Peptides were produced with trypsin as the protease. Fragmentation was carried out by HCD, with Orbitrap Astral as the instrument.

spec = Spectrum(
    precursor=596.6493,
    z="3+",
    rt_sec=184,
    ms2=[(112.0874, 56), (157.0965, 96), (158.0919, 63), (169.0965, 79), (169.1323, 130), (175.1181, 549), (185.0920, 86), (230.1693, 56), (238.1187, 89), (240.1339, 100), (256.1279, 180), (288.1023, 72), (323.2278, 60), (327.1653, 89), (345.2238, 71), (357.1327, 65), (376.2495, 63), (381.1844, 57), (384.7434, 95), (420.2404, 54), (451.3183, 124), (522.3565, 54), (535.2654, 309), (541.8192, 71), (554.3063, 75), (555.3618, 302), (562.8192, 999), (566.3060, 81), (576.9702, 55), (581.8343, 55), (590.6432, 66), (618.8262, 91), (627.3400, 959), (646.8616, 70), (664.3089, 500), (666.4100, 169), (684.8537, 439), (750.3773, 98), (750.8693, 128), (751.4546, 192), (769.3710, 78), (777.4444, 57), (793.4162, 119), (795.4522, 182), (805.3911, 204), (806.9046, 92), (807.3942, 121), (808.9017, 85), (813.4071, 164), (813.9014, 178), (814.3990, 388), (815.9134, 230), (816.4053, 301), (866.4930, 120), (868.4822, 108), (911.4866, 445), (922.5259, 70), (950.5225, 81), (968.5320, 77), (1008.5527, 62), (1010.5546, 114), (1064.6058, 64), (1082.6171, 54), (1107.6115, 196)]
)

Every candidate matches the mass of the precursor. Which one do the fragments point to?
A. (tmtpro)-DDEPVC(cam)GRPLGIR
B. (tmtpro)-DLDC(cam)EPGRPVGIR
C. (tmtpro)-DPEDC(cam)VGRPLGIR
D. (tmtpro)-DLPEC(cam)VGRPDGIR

(tmtpro)-DDEPVC(cam)GRPLGIR, candidate A.

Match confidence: 0.99
Matched peaks:
y10^2+	562.8192
y11^2+	627.3400
y1	175.1181
b3	664.3089
y8-NH3	911.4866
y12^2+	684.8537
b2	535.2654
y5	555.3618
y10-NH3	1107.6115
y7-NH3	751.4546
b11^2+	750.8693
y9-NH3	1010.5546
y7^2+	384.7434
y11-NH3^2+	618.8262
y10-NH3^2+	554.3063
y3	345.2238
precursor-H2O^3+	590.6432
y1-NH3	158.0919
R-NH3 immonium	112.0874
b1	420.2404